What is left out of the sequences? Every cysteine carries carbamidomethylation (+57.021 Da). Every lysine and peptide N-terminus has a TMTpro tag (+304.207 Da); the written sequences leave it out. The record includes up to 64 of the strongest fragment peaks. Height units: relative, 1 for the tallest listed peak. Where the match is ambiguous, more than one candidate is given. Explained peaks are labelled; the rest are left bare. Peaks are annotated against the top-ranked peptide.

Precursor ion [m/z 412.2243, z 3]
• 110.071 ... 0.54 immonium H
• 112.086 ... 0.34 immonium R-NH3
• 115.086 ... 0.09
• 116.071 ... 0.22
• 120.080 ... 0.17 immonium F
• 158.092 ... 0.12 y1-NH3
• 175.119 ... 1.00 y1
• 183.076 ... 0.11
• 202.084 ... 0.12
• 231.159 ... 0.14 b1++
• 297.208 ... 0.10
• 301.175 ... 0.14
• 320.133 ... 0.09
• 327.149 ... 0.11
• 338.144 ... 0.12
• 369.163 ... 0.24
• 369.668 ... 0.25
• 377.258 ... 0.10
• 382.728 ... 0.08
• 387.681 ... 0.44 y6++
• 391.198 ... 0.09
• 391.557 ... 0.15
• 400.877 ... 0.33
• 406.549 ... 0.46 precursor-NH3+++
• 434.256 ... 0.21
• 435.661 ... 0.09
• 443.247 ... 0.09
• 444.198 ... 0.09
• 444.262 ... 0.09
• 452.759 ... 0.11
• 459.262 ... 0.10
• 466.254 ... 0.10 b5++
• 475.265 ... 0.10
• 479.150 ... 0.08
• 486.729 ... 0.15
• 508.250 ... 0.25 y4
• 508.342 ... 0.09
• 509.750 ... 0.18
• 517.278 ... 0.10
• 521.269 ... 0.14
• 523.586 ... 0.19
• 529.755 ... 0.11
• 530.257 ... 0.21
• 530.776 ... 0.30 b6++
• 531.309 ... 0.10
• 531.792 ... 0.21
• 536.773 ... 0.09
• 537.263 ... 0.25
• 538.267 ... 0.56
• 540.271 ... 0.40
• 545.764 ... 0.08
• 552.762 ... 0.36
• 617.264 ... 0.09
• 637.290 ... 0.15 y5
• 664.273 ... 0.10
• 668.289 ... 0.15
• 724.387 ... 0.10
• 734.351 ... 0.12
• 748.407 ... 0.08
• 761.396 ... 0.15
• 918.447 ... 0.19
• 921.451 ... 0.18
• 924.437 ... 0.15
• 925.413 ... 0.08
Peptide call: RHEGFER
Certainty: good, 95%
Also possible: none close
Elemental formula: C47[13C]7H84N16[15N]2O15
Mass error: -2.3 ppm
Share of listed intensity explained: 34%
Backbone bonds with an ion: 5 of 6
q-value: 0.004
Protein's organism: Homo sapiens

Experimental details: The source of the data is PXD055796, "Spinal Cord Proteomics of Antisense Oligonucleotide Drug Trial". The sample was sourced from Homo sapiens. The sample: run type: fraction series; material: spinal cord tissue; extract: high-pH reversed-phase peptide fraction; fraction: 43. Enzyme used for proteolysis: trypsin. Spectra from Orbitrap Astral, fragmentation method HCD.